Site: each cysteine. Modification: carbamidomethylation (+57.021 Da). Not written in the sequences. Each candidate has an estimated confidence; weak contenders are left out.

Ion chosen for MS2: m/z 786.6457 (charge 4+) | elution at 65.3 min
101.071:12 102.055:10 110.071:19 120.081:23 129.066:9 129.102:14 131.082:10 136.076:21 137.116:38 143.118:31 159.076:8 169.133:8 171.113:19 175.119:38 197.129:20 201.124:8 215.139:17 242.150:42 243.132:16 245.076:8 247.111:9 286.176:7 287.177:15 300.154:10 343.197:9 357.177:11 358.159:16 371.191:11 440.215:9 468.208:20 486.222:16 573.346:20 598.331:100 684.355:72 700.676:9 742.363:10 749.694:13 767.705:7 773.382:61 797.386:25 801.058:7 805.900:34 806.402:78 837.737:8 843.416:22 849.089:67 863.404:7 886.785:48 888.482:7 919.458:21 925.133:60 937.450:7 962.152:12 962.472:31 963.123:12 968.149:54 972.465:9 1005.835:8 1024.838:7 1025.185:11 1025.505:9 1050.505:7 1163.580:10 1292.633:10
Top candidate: AGLEDLQVAFRAFDQDGDGHITVDELRR
Reliability: confident
Mods: none
Calculated mass: 3142.5432 Da
Error: +3.3 ppm
Intensity explained: 78%
Backbone bonds with an ion: 18 of 27
Protein: Calmodulin-like protein 5 (CALML5, Q9NZT1)
Residues: 78-105
Order not fixed by the main ion series: A12-F13, Q15-D16, G17-D18, G19-I21, T22-D24, E25-R27
Peak labels:
101.071 12 a2
102.055 10 immonium E
110.071 19 immonium H
120.081 23 immonium F
129.066 9 b2
129.102 14 unassigned
131.082 10 unassigned
136.076 21 unassigned
137.116 38 unassigned
143.118 31 internal GL-CO
159.076 8 unassigned
169.133 8 unassigned
171.113 19 internal GL
175.119 38 y1
197.129 20 internal IT-H2O
201.124 8 internal TV
215.139 17 internal IT
242.150 42 b3
243.132 16 internal LE
245.076 8 internal ED
247.111 9 unassigned
286.176 7 unassigned
287.177 15 y4++
300.154 10 internal GLE
343.197 9 a4
357.177 11 internal DLQ
358.159 16 internal LED
371.191 11 b4
440.215 9 unassigned
468.208 20 b5-H2O
486.222 16 b5
573.346 20 y4
598.331 100 y10++
684.355 72 y12++
700.676 9 y18+++
742.363 10 unassigned
749.694 13 y19+++
767.705 7 unassigned
773.382 61 y20+++
797.386 25 y14-NH3++
801.058 7 unassigned
805.900 34 y14++
806.402 78 y21+++
837.737 8 unassigned
843.416 22 unassigned
849.089 67 y22+++
863.404 7 y15++
886.785 48 y23+++
888.482 7 y7
919.458 21 unassigned
925.133 60 y24+++
937.450 7 unassigned
962.152 12 unassigned
962.472 31 unassigned
963.123 12 unassigned
968.149 54 y25+++
972.465 9 y17++
1005.835 8 y26+++
1024.838 7 y27+++
1025.185 11 unassigned
1025.505 9 unassigned
1050.505 7 y18++
1163.580 10 unassigned
1292.633 10 unassigned

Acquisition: The specimen is from Homo sapiens. Sample conditions: strain: MCF-7; material: cell lysate; method: SILAC, Q Exactive; silac pair: MCF-7 vs MCF-7 control. The digesting enzyme was trypsin. Fragmentation mode: HCD.